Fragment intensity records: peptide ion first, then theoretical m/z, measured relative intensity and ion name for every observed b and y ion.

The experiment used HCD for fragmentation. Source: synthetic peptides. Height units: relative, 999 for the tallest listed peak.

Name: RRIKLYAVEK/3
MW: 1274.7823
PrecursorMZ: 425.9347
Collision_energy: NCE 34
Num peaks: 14
147.113 575 y1
157.108 22 b2^2
276.155 81 y2
277.698 36 b4^2
334.240 16 b5^2
375.224 27 y3
415.772 182 b6^2
446.261 27 y4
451.290 999 b7^2
500.824 818 b8^2
554.389 10 b4
565.346 597 b9^2
609.324 34 y5
901.573 41 b7

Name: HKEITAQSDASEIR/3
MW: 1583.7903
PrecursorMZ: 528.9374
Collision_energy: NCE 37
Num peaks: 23
175.119 229 y1
254.648 10 b4^2
266.161 169 b2
288.203 555 y2
305.171 57 b5^2
340.690 104 b6^2
395.204 123 b3
404.719 28 b7^2
417.246 120 y3
448.235 53 b8^2
488.738 13 y9^2
504.278 536 y4
505.749 40 b9^2
508.288 139 b4
575.315 960 y5
609.336 88 b5
680.373 147 b6
690.342 547 y6
777.374 999 y7
808.431 33 b7
905.432 160 y8
976.469 52 y9
1010.490 8 b9

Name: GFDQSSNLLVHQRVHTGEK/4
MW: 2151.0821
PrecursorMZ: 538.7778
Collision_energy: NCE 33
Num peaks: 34
147.113 141 y1
205.097 450 b2
276.155 22 y2
276.156 22 y7^3
320.124 194 b3
333.177 118 y3
364.528 47 y9^3
397.551 15 y10^3
413.730 19 y7^2
434.225 206 y4
435.246 79 y11^3
472.941 52 y12^3
477.759 92 y8^2
510.955 54 y13^3
539.966 97 y14^3
546.289 616 y9^2
568.976 209 y15^3
571.283 93 y5
595.823 773 y10^2
607.311 26 b16^3
611.662 26 y16^3
626.319 50 b17^3
650.005 69 y17^3
652.365 922 y11^2
670.352 45 y6
708.907 405 y12^2
765.929 393 y13^2
809.445 499 y14^2
826.453 87 y7
852.961 999 y15^2
954.512 77 y8
1091.570 121 y9
1190.639 61 y10
1303.723 20 y11

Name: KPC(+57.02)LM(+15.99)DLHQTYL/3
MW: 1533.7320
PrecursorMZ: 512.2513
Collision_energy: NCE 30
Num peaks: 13
132.102 999 y1
226.155 57 b2
295.165 61 y2
323.656 27 b5^2
499.270 73 b4
506.241 167 b8^2
570.270 449 b9^2
620.794 996 b10^2
661.330 40 y5
702.326 170 b11^2
761.332 126 b6
874.416 69 b7
1011.475 77 b8

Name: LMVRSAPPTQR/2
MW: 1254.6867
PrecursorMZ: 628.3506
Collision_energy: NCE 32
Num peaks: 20
175.119 994 y1
245.132 481 b2
303.178 61 y2
329.689 102 b6^2
378.215 162 b7^2
404.225 66 y3
426.742 64 b8^2
477.265 73 b9^2
500.301 344 b4
501.278 65 y4
506.288 169 y9^2
571.809 94 y10^2
587.333 103 b5
598.331 999 y5
658.370 832 b6
669.368 356 y6
755.423 143 b7
756.400 858 y7
953.524 263 b9
1081.582 502 b10

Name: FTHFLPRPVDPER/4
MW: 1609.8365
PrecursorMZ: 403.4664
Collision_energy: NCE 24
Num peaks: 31
175.119 94 y1
193.595 8 b3^2
201.111 219 y3^2
249.123 8 b2
258.624 9 y4^2
267.129 26 b4^2
300.501 12 b7^3
304.162 85 y2
322.510 36 y8^3
323.671 38 b5^2
332.852 13 b8^3
356.685 6 y6^2
365.875 15 b9^3
386.182 207 b3
401.214 696 y3
404.217 110 b10^3
434.735 26 y7^2
450.248 32 b7^2
454.914 94 y11^3
483.262 999 y8^2
488.597 503 y12^3
498.774 28 b8^2
516.241 29 y4
533.251 133 b4
539.804 82 y9^2
548.309 119 b9^2
605.822 123 b10^2
613.338 237 y10^2
646.335 35 b5
712.362 35 y6
899.489 3 b7

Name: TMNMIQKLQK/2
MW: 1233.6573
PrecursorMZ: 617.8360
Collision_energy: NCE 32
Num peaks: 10
147.113 999 y1
233.095 533 b2
347.138 462 b3
478.179 166 b4
501.792 173 y8^2
516.350 193 y4
644.409 366 y5
757.493 449 y6
888.534 256 y7
1002.576 605 y8

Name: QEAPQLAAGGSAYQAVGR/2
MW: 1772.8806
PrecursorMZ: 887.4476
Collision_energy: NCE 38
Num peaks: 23
175.119 145 y1
232.140 190 y2
258.108 300 b2
329.146 323 b3
331.209 98 y3
402.246 141 y4
426.198 121 b4
530.305 98 y5
554.257 24 b5
667.341 25 b6
693.368 123 y6
723.378 11 y15^2
738.378 14 b7
764.405 85 y7
851.437 107 y8
908.458 232 y9
965.480 793 y10
1036.517 918 y11
1107.554 999 y12
1220.638 463 y13
1348.697 86 y14
1445.750 332 y15
1516.787 49 y16

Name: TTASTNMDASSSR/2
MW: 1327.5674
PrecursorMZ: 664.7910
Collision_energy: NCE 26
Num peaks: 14
175.119 133 y1
203.103 665 b2
274.140 135 b3
349.183 184 y3
361.172 142 b4
436.215 172 y4
507.252 247 y5
563.743 427 y11^2
622.279 656 y6
753.320 541 y7
867.362 747 y8
968.410 671 y9
1055.442 864 y10
1126.479 999 y11

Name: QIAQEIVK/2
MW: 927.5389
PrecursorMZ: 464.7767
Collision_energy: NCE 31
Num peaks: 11
147.113 526 y1
242.150 23 b2
246.181 341 y2
313.187 36 b3
344.205 65 y6^2
359.265 184 y3
441.246 25 b4
488.308 336 y4
616.366 251 y5
687.404 999 y6
800.488 69 y7

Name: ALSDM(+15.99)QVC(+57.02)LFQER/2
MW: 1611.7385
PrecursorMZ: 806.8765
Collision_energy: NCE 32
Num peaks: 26
175.119 152 y1
185.128 187 b2
272.160 36 b3
304.162 137 y2
387.187 46 b4
426.705 7 y6^2
432.220 254 y3
534.223 29 b5
540.269 3 y8^2
579.289 364 y4
613.786 27 y9^2
662.281 30 b6
671.300 5 y10^2
692.373 227 y5
714.816 4 y11^2
761.350 29 b7
771.358 5 y12^2
852.403 999 y6
921.380 9 b8
951.472 437 y7
1034.464 5 b9
1079.530 261 y8
1226.566 41 y9
1341.593 27 y10
1428.625 66 y11
1438.634 3 b12

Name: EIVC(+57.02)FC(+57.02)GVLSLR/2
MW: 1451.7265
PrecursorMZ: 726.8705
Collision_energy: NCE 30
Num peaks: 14
175.119 159 y1
243.134 408 b2
288.203 93 y2
342.202 70 b3
375.235 215 y3
488.319 216 y4
502.233 21 b4
556.273 175 y9^2
587.388 54 y5
644.409 371 y6
804.440 744 y7
951.508 864 y8
1111.539 999 y9
1210.607 509 y10

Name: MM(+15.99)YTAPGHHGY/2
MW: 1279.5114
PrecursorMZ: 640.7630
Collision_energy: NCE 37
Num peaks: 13
182.081 845 y1
239.103 26 y2
279.083 501 b2
334.151 120 y6^2
376.162 999 y3
442.146 357 b3
513.220 195 y4
543.194 20 b4
570.242 105 y5
667.295 909 y6
738.332 191 y7
839.379 161 y8
1002.443 116 y9

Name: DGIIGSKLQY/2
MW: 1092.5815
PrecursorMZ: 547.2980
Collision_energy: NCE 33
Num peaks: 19
173.056 130 b2
182.081 670 y1
286.140 999 b3
310.140 97 y2
336.190 12 b7^2
399.224 101 b4
404.732 31 y7^2
423.224 75 y3
456.245 33 b5
461.274 13 y8^2
543.277 14 b6
551.319 102 y4
638.351 133 y5
671.372 36 b7
695.372 932 y6
784.456 64 b8
808.456 525 y7
912.515 62 b9
921.540 15 y8